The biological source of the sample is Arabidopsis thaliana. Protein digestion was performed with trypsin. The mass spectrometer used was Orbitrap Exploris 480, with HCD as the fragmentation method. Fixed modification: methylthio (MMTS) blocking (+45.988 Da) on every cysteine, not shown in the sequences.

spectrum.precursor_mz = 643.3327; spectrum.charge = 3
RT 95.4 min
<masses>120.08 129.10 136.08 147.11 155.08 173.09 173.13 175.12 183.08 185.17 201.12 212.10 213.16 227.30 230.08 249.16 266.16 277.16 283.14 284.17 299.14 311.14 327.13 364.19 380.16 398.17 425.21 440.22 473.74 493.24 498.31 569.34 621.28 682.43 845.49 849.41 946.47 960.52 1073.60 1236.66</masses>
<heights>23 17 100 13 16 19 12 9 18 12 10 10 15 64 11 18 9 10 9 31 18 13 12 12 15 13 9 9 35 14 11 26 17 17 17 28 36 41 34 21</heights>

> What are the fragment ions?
{"y1-H2O": 129.10, "imm Y": 136.08, "y1": 147.11, "a2": 173.09, "int. SL-CO": 173.13, "b2-H2O": 183.08, "int. SL": 201.12, "int. LY-CO": 249.16, "y2-H2O": 266.16, "int. LY": 277.16, "y2": 284.17, "int. YY-CO": 299.14, "b4-H2O": 311.14, "int. YY": 327.13, "int. SLY": 364.19, "b5-H2O": 398.17, "int. LYY": 440.22, "y4": 498.31, "y5": 569.34, "y6": 682.43, "y7": 845.49, "y8": 960.52, "y9": 1073.60, "y10": 1236.66}

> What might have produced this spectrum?
EAGASLYYIDYIATLHK
Confidence: 0.99
Close rivals: none

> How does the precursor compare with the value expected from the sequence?
The theoretical value, m/z 643.3315, yields a relative error of +1.8 ppm.

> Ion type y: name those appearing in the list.
y1, y2, y4, y5, y6, y7, y8, y9 and y10.